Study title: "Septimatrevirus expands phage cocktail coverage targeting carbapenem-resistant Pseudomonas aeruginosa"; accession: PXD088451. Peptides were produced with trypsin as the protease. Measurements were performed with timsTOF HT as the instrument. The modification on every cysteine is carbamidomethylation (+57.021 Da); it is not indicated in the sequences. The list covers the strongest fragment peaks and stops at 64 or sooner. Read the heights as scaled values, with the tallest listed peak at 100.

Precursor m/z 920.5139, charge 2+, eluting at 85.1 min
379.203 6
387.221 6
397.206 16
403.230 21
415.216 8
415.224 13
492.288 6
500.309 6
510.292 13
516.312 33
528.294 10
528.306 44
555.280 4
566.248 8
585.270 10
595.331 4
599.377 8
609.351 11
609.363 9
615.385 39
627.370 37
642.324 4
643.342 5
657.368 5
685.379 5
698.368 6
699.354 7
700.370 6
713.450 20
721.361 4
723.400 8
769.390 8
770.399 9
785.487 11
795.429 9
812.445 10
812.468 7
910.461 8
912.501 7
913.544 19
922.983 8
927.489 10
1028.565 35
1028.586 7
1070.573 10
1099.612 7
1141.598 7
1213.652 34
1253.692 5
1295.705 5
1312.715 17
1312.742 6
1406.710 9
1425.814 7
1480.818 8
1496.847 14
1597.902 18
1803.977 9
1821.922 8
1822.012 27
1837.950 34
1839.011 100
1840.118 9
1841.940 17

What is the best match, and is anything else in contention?
ELTALVNADQAVVLDIR
Match confidence: very high, 99%
Could also be: none found

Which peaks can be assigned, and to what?
403.230 y3, 516.312 y4, 615.385 y5, 785.487 y7, 913.544 y8, 1028.565 y9, 1099.612 y10, 1213.652 y11, 1312.715 y12, 1425.814 y13, 1496.847 y14, 1597.902 y15, 415.216 b4, 528.306 b5, 627.370 b6, 812.445 b8, 927.489 b9, 1295.705 y12-NH3, 397.206 b4-H2O, 510.292 b5-H2O, 609.363 b6-H2O, 723.400 b7-H2O, 795.429 b8-NH3, 910.461 b9-NH3, 387.221 a4, 500.309 a5, 599.377 a6

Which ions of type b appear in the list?
b4, b5, b6, b8 and b9.

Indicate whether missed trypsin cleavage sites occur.
The peptide contains none.